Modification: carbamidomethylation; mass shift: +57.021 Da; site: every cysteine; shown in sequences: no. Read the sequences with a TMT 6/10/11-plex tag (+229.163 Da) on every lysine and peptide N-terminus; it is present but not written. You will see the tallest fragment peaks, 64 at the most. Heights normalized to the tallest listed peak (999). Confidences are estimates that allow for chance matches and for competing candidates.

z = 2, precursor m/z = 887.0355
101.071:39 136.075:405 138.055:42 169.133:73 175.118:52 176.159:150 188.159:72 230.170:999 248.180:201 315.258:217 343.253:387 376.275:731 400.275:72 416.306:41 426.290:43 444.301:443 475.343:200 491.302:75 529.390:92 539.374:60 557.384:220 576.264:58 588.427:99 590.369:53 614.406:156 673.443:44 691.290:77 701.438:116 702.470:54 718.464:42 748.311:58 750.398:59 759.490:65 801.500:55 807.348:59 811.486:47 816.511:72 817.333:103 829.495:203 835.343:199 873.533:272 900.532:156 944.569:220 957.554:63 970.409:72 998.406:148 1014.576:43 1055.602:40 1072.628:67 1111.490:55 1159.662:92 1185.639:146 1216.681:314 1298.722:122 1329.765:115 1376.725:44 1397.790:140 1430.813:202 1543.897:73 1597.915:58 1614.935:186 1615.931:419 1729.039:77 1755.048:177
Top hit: LTIGSQAGGGNLVK
Probability: 0.99
Mods: only the fixed ones | Elemental formula: C72[13C]8H139N19[15N]2O23 | Calculated mass: 1772.0562 Da | Mass error: +0.2 ppm | Backbone bonds with an ion: 13 of 13 | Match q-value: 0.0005 | Organism: Nematostella vectensis | Neutral mass: 1772.056 Da | Order taken from the database: none
Peak labels: imm Q 101.071; tag ion 230.170; a1 315.258; b1 343.253; y1 376.275; a2 416.306; b2-H2O 426.290; b2 444.301; y2 475.343; a3 529.390; b3-H2O 539.374; b3 557.384; y3 588.427; b4 614.406; a5 673.443; b5 701.438; y4 702.470; y5 759.490; a6 801.500; b6-H2O 811.486; y6 816.511; b6 829.495; y7 873.533; b7 900.532; y8 944.569; b8 957.554; b9 1014.576; y9-NH3 1055.602; y9 1072.628; y10 1159.662; b11 1185.639; y11 1216.681; b12 1298.722; y12 1329.765; b13 1397.790; y13 1430.813

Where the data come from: Sample organism: Nematostella vectensis. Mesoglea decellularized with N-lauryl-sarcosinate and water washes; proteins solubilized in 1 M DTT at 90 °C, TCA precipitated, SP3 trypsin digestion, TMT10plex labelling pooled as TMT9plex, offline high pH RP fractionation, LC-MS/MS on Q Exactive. Experimental condition: material: decellularized mesoglea (extracellular matrix). Digest: trypsin. For these measurements the instrument was Q Exactive.